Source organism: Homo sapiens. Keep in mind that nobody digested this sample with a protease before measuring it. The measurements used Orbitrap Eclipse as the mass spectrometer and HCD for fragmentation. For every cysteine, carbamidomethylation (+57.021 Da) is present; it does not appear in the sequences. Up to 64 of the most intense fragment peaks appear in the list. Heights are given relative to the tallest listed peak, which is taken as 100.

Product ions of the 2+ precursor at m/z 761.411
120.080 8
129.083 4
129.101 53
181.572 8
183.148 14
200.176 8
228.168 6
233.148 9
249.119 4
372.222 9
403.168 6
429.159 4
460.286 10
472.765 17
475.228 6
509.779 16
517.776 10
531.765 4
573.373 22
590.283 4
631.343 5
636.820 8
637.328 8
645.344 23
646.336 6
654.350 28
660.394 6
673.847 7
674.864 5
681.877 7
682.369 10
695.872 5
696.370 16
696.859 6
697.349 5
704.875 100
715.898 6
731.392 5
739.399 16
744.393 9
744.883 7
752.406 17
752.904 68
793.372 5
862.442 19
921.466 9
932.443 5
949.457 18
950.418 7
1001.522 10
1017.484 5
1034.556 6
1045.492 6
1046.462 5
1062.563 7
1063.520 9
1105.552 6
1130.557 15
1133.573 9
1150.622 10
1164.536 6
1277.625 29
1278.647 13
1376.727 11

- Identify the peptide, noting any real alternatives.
  KVFERCELARTL, firm, 99%

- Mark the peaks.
    752.904 p-NH3(2+)
  1277.625 y10-NH3
  645.344 b10(2+)
  573.373 y5
  862.442 y7
  949.457 b7
  752.406 p-H2O(2+)
  509.779 y8(2+)
  1130.557 y9-NH3
  1376.727 y11-NH3
  1001.522 y8-NH3
  460.286 y4
  233.148 y2
  372.222 y3-NH3
  1133.573 b9
  636.820 b10-NH3(2+)
  120.080 Imm-F
  200.176 a2
  660.394 b5
  228.168 b2
  475.228 b7(2+)
  695.872 b11(2+)
  932.443 b7-NH3
  531.765 b8(2+)

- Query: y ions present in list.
  y2, y4, y5, y7 and y8.

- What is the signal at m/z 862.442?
  You are looking at y7 at m/z 862.442, which corresponds to the last 7 residues (CELARTL), charge 1+.

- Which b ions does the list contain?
  b2, b5, b7, b8, b9, b10 and b11.

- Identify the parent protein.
  Lysozyme C (LYZ, P61626), residues 19 to 30.